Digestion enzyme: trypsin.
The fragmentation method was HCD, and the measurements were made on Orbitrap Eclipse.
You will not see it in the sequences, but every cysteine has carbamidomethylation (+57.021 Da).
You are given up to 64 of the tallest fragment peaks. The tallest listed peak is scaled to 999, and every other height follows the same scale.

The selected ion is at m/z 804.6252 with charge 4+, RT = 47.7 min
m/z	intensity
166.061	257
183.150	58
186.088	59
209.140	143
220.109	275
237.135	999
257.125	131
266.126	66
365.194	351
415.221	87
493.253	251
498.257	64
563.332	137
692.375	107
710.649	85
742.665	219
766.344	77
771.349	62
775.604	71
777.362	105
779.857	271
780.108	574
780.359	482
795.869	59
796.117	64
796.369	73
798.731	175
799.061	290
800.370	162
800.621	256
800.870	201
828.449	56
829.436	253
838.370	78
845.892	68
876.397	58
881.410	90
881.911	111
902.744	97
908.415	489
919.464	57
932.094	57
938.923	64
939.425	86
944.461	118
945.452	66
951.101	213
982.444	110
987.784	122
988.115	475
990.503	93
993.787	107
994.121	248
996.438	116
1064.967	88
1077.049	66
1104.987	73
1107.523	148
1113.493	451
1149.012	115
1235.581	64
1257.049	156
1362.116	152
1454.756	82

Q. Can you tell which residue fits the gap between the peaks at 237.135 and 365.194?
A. A residue mass of 128.059, that of glutamine (Q), matches the observed gap of 128.059.

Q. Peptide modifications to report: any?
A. Modifications to report: none.

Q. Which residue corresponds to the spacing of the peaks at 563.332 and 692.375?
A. Gap: 129.043 | Match: glutamate (E) | Residue mass: 129.043

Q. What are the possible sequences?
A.
- VHQGAPLSEAPHDDAHGNFQYDHEAFLGR 99%

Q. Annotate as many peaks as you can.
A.
- 237.135: b2
- 780.108: y28++++ M+1
- 908.415: y24+++
- 780.359: y28++++ M+2
- 1113.493: y19++
- 365.194: b3
- 779.857: y28++++
- 800.621: precursor-NH3++++ M+1
- 829.436: y7
- 493.253: b5
- 994.121: y27+++ M+1
- 742.665: y19+++
- 951.101: y26+++
- 800.870: precursor-NH3++++ M+2
- 800.370: precursor-NH3++++
- 1257.049: y22++
- 1362.116: y24++
- 1107.523: y9
- 209.140: a2
- 563.332: y5
- 257.125: internal QGA
- 944.461: y8
- 996.438: y17++
- 1149.012: y20++
- 881.911: y15++ M+1
- 982.444: b19-NH3++
- 993.787: y27+++
- 692.375: y6
- 777.362: y13++
- 990.503: b10
- 881.410: y15++
- 1064.967: y18++
- 415.221: y7++
- 939.425: y16++ M+1
- 838.370: y22+++
- 766.344: y20+++
- 1104.987: y19-NH3++
- 845.892: y14++
- 266.126: internal HQ
- 498.257: internal PLSEA
- 1235.581: y10
- 938.923: y16++
- 186.088: internal QG
- 919.464: b9
- 932.094: y25+++